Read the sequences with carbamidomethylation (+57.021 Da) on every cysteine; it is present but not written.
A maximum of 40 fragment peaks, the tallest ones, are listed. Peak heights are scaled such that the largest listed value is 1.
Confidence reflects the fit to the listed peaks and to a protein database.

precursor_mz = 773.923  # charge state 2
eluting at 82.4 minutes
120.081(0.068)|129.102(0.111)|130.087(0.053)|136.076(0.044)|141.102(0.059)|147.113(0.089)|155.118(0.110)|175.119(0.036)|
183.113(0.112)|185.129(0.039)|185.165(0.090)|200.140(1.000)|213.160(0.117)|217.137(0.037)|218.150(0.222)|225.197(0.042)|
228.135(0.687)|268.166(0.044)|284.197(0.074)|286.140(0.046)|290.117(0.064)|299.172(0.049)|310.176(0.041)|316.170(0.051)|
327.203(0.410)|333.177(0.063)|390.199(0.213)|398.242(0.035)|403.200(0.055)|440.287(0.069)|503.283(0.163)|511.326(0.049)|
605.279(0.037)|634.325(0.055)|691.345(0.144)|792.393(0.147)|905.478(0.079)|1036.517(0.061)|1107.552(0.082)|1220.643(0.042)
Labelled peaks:
* 147.113 = y1
* 218.150 = y2
* 333.177 = y3
* 390.199 = y4
* 503.283 = y5
* 634.325 = y6
* 691.345 = y7
* 792.393 = y8
* 905.478 = y9
* 1036.517 = y10
* 1107.552 = y11
* 1220.643 = y12
* 228.135 = b2
* 327.203 = b3
* 440.287 = b4
* 511.326 = b5
* 129.102 = y1-H2O
* 130.087 = y1-NH3
* 310.176 = b3-NH3
* 200.140 = a2
* 185.129 = int LA
* 185.165 = int IV-CO
* 213.160 = int IV
* 284.197 = int VLA
* 286.140 = int IGD
* 290.117 = int TGM
* 316.170 = int LAM
* 403.200 = int MLTG
Peptide: NIVLAMLTGMIGDAK (99%)
Elemental formula: C67H119N17O20S2; Monoisotopic mass: 1545.8259 Da; Share of listed intensity explained: 87%; From protein: DHH superfamily protein (TDE_2122, Q73KU5); Location: 192-206; Neutral mass: 1545.831 Da; Stretches of unproven order: N1-I2

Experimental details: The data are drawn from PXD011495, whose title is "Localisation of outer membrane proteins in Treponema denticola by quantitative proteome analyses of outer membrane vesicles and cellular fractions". The sample originates from Treponema denticola ATCC 35405. The peptides come from proteins digested with trypsin. Fragment spectra were generated by HCD and measured on Q Exactive.